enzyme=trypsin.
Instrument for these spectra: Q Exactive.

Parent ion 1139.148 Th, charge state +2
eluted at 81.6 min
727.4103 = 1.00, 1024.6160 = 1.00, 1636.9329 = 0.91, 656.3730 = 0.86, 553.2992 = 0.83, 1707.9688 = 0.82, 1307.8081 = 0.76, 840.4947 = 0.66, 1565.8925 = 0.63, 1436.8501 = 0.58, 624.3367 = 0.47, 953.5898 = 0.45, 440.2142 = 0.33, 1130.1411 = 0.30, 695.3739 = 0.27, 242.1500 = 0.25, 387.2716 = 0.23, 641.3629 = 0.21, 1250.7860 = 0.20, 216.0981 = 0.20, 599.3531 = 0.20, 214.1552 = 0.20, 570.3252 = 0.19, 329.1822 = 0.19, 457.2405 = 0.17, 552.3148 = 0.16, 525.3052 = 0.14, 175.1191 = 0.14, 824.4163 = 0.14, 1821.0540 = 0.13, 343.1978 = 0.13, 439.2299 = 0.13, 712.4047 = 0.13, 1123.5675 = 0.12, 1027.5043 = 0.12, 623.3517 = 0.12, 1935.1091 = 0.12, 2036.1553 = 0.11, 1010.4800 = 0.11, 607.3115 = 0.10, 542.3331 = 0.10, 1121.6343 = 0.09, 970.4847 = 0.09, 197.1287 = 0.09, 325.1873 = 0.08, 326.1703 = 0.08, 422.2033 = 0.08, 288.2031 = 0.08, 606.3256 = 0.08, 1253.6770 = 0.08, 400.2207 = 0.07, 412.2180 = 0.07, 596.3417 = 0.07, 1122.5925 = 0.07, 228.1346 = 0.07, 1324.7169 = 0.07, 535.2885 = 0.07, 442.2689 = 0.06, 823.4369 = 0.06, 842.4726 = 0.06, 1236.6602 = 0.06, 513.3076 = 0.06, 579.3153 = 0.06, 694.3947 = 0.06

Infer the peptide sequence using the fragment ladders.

The precursor sits at m/z 1139.148 with charge 2+, so the neutral mass is 2276.281 Da.

y series read C-terminus first; origin at water plus a proton (19.018):
y1 175.1191: +156.1013 = R
y2 288.2031: +113.0840 = L/I
y3 387.2716: +99.0685 = V
y5 599.3531: +212.0815 = a gap consistent with D + P
y6 656.3730: +57.0199 = G
y7 727.4103: +71.0373 = A
y8 840.4947: +113.0844 = L/I
y10 1024.6160: +184.1213 = a gap consistent with A + L/I
y12 1250.7860: +226.1700 = a gap consistent with L/I + L/I
y13 1307.8081: +57.0221 = G
y14 1436.8501: +129.0420 = E
y15 1565.8925: +129.0424 = E
y16 1636.9329: +71.0404 = A
y17 1707.9688: +71.0359 = A
y18 1821.0540: +113.0852 = L/I
y19 1935.1091: +114.0551 = N
y20 2036.1553: +101.0462 = T
Mass difference, last y ion to MH+: 241.13 = a gap consistent with L/I + Q

b ladder (N-terminus first), start = proton (1.007):
b2 242.1500: +241.1427 = a gap consistent with L/I + Q
b3 343.1978: +101.0478 = T
b4 457.2405: +114.0427 = N
b5 570.3252: +113.0847 = L/I
b6 641.3629: +71.0377 = A
b7 712.4047: +71.0418 = A
b9 970.4847: +258.0800 = a gap consistent with E + E
b10 1027.5043: +57.0196 = G
b12 1253.6770: +226.1727 = a gap consistent with L/I + L/I
b13 1324.7169: +71.0399 = A

Between the cleavages of b 1324.7169 and y 840.4947, by the precursor mass: 113.08 = L/I

Sequence with mass gaps: [241.1427]TNLAAEEG[226.1727]ALLAG[212.0815]VLR. L is written for L/I.

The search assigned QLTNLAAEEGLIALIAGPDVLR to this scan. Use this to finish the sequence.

QL weighs 241.143, for the gap of 241.1427.
LI weighs 226.168, for the gap of 226.1727.
PD weighs 212.080, for the gap of 212.0815.
Peptide mass: 2276.274 Da (calculated).

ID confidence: confident, 99%
Assigned peaks:
- y1, 175.1191
- a2, 214.1552
- internal-TN, 216.0981
- internal-NL, 228.1346
- b2, 242.1500
- y2, 288.2031
- b3-H2O, 325.1873
- b3-NH3, 326.1703
- internal-LTN, 329.1822
- b3, 343.1978
- y3, 387.2716
- internal-TNLA, 400.2207
- b4-H2O, 439.2299
- b4-NH3, 440.2142
- internal-LTNL, 442.2689
- b4, 457.2405
- a5, 542.3331
- b5-H2O, 552.3148
- b5-NH3, 553.2992
- b5, 570.3252
- y5, 599.3531
- b6-H2O, 623.3517
- b6-NH3, 624.3367
- b6, 641.3629
- y6, 656.3730
- b7-H2O, 694.3947
- b7-NH3, 695.3739
- b7, 712.4047
- y7, 727.4103
- b8-H2O, 823.4369
- b8-NH3, 824.4163
- y8, 840.4947
- b9, 970.4847
- b10-NH3, 1010.4800
- y10, 1024.6160
- b10, 1027.5043
- b11-NH3, 1123.5675
- parent-H2O++, 1130.1411
- b12-NH3, 1236.6602
- y12, 1250.7860
- b12, 1253.6770
- y13, 1307.8081
- b13, 1324.7169
- y14, 1436.8501
- y15, 1565.8925
- y16, 1636.9329
- y17, 1707.9688
- y18, 1821.0540
- y19, 1935.1091
- y20, 2036.1553